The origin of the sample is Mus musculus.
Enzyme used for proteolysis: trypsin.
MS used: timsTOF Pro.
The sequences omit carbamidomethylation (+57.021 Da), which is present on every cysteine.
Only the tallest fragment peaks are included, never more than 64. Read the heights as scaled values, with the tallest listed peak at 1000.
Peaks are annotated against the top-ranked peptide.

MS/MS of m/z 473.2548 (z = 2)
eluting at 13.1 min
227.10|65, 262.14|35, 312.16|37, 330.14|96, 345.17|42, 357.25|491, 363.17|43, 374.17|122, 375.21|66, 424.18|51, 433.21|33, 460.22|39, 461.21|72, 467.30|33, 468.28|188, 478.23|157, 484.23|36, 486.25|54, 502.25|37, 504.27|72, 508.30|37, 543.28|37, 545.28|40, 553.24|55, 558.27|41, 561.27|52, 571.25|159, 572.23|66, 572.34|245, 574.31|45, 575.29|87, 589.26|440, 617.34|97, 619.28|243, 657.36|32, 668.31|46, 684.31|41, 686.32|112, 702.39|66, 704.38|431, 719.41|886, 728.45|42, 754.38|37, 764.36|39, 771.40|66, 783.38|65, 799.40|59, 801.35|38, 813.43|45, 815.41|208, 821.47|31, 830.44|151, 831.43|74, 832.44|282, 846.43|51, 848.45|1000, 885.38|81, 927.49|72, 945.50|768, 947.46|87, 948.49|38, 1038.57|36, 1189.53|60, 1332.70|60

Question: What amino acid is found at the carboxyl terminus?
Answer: The residue is lysine (K).

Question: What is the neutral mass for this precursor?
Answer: The m/z less the proton mass (1.00728), all multiplied by 2, is 944.495 Da.

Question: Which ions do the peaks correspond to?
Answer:
m/z 357.25: y3 +PLK
m/z 572.34: y5 +SQ
m/z 719.41: y6 +F
m/z 848.45: y7 +E
m/z 227.10: b2 +PE
m/z 374.17: b3 +F
m/z 589.26: b5 +SQ
m/z 686.32: b6 +P
m/z 799.40: b7 +L
m/z 467.30: y4-H2O
m/z 468.28: y4-NH3
m/z 702.39: y6-NH3
m/z 830.44: y7-H2O
m/z 831.43: y7-NH3
m/z 571.25: b5-H2O
m/z 572.23: b5-NH3
m/z 668.31: b6-H2O
m/z 561.27: a5
m/z 945.50: precursor
m/z 363.17: internal FSQ
m/z 460.22: internal FSQP

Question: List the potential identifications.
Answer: PEFSQPLK
Match confidence: 99%

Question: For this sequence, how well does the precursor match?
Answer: Error -1.8 ppm vs. calculated m/z 473.2556.

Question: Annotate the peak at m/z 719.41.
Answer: The ion at m/z 719.41 is y6, corresponding to the last 6 residues (FSQPLK), charge 1+.

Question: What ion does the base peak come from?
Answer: The m/z 848.45 peak is y7, meaning the last 7 residues (EFSQPLK), charge 1+.